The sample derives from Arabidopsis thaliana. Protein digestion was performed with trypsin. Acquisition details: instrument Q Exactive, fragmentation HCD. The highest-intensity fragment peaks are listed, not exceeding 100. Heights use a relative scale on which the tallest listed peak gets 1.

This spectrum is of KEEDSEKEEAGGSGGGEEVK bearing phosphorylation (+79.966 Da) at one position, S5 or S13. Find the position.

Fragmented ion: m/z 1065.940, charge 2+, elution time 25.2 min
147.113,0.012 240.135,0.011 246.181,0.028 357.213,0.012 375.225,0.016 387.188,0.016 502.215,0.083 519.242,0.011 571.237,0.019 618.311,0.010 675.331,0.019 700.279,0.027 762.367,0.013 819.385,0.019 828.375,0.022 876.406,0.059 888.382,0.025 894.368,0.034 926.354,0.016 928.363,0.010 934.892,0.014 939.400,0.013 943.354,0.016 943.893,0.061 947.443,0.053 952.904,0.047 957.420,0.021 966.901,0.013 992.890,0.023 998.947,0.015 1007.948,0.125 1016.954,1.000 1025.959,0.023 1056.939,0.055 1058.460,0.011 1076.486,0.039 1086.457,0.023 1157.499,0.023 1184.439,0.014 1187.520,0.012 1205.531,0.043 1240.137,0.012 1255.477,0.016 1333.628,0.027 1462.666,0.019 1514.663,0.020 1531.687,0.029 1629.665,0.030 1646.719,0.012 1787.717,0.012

Assigned site S5: KEEDS(ph)EKEEAGGSGGGEEVK. The observation of y(10) at 876.406, y(11) at 947.443 and y(13) at 1205.531 is consistent with S5 and inconsistent with S13.

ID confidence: 99%
Peaks accounted for: 1016.954 -> p-H3PO4(2+) | 502.215 -> b(4) | 943.893 -> b(19)-H3PO4(2+) | 876.406 -> y(10) | 1056.939 -> p-H2O(2+) | 947.443 -> y(11) | 952.904 -> y(19)-H3PO4(2+) | 1205.531 -> y(13) | 1076.486 -> y(12) | 894.368 -> b(18)-H3PO4(2+) | 1629.665 -> y(16) | 1531.687 -> y(16)-H3PO4 | 246.181 -> y(2) | 1333.628 -> y(14) | 700.279 -> b(6)-H3PO4 | 888.382 -> y(18)-H3PO4(2+) | 1157.499 -> b(10)-H3PO4 | 992.890 -> b(19)(2+) | 1086.457 -> b(9)-H3PO4 | 828.375 -> b(7)-H3PO4 | 957.420 -> b(8)-H3PO4 | 1462.666 -> y(15) | 571.237 -> b(5)-H3PO4 | 819.385 -> y(9) | 675.331 -> y(7) | 926.354 -> b(7) | 375.225 -> y(3) | 943.354 -> b(18)(2+) | 1255.477 -> b(10) | 387.188 -> b(3) | 1184.439 -> b(9) | 762.367 -> y(8) | 1187.520 -> y(13)-H2O | 147.113 -> y(1) | 1646.719 -> y(17)-H3PO4 | 1787.717 -> b(18)-H3PO4 | 357.213 -> y(3)-H2O | 240.135 -> b(2)-H2O | 928.363 -> y(18)-H2O(2+) | 618.311 -> y(6)